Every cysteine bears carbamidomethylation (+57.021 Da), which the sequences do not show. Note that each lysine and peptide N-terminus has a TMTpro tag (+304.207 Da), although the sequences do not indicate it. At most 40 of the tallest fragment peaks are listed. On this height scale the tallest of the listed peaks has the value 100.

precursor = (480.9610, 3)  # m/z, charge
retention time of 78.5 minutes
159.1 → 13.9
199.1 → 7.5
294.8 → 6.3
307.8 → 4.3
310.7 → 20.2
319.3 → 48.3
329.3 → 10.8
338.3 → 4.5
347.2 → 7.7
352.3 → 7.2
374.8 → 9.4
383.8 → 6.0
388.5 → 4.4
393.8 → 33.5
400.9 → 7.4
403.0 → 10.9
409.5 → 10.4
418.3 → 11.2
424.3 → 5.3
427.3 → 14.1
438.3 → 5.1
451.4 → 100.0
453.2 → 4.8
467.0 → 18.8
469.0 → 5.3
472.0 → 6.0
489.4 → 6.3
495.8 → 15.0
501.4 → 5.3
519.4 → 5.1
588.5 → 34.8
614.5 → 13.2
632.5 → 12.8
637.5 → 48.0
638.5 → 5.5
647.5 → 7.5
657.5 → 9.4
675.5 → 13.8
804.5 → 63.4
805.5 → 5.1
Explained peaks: 451.4 is y1, 637.5 is y2, 319.3 is y2++, 383.8 is y3++, 427.3 is y4++, 489.4 is b2, 588.5 is b3, 675.5 is b4, 338.3 is b4++, 804.5 is b5, 403.0 is b5++, 495.8 is b6++, 418.3 is y4-H2O++, 657.5 is b4-H2O, 329.3 is b4-H2O++, 393.8 is b5-H2O++, 159.1 is imm(W), 638.5 is y2 iso1, 805.5 is b5 iso1
Interpretation: ALVSEWK (99%)
Molecular formula: C55[13C]14H111N11[15N]4O17
Monoisotopic mass: 1439.8633 Da
Intensity explained: 72%
Backbone bonds with an ion: 5 of 6
From protein: DNA damage-binding protein 1 (DDB1, Q16531)
Residues: 485-491
Taxon: Homo sapiens
Measured neutral mass: 1439.861 Da

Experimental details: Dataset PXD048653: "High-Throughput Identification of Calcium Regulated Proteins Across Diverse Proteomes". The sample was taken from Homo sapiens. Proteolysis was carried out with trypsin. Instrument used: Orbitrap Eclipse. Fragmentation used: CID. Fragments were measured at unit resolution, so match them within 0.5 m/z.